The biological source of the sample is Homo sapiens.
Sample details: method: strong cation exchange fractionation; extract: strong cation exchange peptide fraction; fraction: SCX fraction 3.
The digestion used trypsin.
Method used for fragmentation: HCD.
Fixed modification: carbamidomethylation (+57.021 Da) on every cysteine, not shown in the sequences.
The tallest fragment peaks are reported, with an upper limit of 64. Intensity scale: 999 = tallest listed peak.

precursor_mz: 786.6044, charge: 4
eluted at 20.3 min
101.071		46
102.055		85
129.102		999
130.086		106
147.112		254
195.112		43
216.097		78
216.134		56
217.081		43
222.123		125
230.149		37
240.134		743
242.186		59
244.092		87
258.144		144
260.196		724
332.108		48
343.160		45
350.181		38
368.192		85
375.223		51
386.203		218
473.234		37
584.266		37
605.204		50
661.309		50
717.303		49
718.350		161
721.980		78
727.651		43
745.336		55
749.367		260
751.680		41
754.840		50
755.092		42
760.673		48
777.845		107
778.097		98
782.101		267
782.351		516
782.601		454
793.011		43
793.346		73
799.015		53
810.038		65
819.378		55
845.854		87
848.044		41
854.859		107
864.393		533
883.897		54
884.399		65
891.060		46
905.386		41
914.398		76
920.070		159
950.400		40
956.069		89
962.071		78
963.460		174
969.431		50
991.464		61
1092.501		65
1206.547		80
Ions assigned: 101.071 [imm Q] | 102.055 [a1] | 129.102 [y1-18] | 130.086 [y1-17] | 147.112 [y1] | 216.097 [int QS] | 216.134 [int SK] | 217.081 [int SE] | 230.149 [a2] | 240.134 [b2-18] | 242.186 [y2-18] | 244.092 [int NE] | 258.144 [b2] | 260.196 [y2] | 332.108 [int SED] | 343.160 [int NEV] | 368.192 [b3-18] | 375.223 [y3] | 386.203 [b3] | 473.234 [b4] | 584.266 [b5-18] | 661.309 [y18^3] | 717.303 [b6] | 718.350 [y13^2] | 727.651 [b19^3] | 749.367 [y7] | 760.673 [b20^3] | 782.101 [parent-18^4] | 782.351 [parent-17^4] | 782.601 [parent-17^4+i] | 799.015 [b21^3] | 819.378 [y15^2] | 845.854 [b15-18^2] | 848.044 [y23^3] | 854.859 [b15^2] | 864.393 [y8] | 883.897 [y16^2] | 884.399 [y16^2+i] | 891.060 [y24^3] | 905.386 [b16^2] | 920.070 [y25^3] | 962.071 [b26^3] | 963.460 [y9] | 969.431 [b17^2] | 991.464 [y18^2] | 1092.501 [y10] | 1206.547 [y11]
Potential peptides: {"EKQSEDTNTESKESDTKNEVN(deam)GTSEDIK": "99%"}
Calculated mass: 3142.3909 Da
Protein's organism: Homo sapiens
Observed mass: 3142.388 Da